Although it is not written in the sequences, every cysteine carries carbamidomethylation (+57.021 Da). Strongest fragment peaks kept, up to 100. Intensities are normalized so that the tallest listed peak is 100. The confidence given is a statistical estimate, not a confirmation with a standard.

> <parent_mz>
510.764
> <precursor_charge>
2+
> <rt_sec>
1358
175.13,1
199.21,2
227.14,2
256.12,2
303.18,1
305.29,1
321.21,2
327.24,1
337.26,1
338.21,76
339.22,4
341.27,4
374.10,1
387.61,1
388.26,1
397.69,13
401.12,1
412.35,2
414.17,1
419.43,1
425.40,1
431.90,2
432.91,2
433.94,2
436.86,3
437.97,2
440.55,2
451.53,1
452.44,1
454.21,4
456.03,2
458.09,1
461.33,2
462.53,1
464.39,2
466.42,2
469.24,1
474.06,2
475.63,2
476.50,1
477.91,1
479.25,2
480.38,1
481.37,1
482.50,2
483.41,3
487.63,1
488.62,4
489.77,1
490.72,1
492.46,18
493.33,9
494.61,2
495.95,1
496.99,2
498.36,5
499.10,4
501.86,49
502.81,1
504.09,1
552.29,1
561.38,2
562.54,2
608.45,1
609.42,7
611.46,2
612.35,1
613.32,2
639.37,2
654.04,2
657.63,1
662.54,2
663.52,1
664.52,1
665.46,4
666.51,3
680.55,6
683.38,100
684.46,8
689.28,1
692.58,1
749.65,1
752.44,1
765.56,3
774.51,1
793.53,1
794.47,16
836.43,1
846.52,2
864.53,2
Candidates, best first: {"RTPVNDYR": 0.80}
Ions assigned:
338.21 y2
454.21 b4
683.38 b6
321.21 y2-NH3
665.46 b6-H2O
501.86 precursor-H2O²⁺
684.46 b6 13C

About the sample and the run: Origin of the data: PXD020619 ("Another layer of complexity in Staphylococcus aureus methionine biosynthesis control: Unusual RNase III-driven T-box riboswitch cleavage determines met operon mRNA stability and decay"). The specimen is from Staphylococcus aureus subsp. aureus str. Newman. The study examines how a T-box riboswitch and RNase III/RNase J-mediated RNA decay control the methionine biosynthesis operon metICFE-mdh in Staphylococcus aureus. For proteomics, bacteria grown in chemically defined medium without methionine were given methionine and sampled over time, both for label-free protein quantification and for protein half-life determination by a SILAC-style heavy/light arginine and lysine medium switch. Protease for the digest: trypsin. Fragmentation method: CID. Low-resolution MS/MS; allow 0.5 m/z on fragment masses.